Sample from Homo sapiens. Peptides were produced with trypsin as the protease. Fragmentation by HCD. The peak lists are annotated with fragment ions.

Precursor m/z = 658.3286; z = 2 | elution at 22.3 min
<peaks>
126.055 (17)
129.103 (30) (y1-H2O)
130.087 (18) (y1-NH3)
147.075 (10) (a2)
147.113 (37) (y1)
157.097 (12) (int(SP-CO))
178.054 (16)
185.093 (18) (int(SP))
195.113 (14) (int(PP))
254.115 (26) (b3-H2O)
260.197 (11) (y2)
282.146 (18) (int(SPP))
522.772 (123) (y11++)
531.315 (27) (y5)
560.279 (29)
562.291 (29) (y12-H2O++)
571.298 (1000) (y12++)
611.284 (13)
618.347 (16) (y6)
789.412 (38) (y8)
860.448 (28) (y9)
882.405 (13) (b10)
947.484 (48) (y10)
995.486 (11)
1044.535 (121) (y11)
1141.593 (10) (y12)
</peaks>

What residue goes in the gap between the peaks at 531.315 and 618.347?
The residue mass of serine (S) is 87.032, which matches the gap of 87.032.

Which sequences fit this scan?
SSPPSAGNSPSSLK (firm, 99%)